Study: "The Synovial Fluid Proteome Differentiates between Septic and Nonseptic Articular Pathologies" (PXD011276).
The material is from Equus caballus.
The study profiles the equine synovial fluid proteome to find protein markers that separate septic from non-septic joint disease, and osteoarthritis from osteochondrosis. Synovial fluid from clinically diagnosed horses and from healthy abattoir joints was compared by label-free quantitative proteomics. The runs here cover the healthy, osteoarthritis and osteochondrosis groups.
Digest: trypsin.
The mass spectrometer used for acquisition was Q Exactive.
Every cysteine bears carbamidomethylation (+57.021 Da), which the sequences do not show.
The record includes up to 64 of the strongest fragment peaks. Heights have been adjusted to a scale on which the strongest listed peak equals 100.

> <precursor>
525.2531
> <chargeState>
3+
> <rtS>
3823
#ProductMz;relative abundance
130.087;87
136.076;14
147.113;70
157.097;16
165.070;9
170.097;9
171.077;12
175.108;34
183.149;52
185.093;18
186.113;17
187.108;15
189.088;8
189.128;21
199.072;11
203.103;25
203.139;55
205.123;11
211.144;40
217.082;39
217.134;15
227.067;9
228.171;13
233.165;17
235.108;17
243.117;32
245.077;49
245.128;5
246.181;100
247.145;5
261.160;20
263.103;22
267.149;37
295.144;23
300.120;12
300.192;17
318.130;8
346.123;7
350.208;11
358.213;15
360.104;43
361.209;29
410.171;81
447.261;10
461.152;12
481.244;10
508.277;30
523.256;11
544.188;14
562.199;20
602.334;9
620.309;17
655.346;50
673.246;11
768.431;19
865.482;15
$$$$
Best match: TTDEDFPLFFDVK
Confidence in the match: 0.99
PTMs: none; Calculated mass: 1572.7348 Da; Observed mass: 1572.737 Da; Order taken from the database: E4-D5
Ions assigned:
y1-NH3	130.09
y1	147.11
a2	175.11
b2-H2O	185.09
b2	203.10
y2-H2O	228.17
y2	246.18
b3-H2O	300.12
b3	318.13
TDE internal	346.12
FPL internal	358.21
DED internal	360.10
y3	361.21
FFD internal	410.17
TDED internal	461.15
y4	508.28
LFFD internal	523.26
b5-H2O	544.19
b5	562.20
PLFFD internal	620.31
y5	655.35
y6	768.43
y7	865.48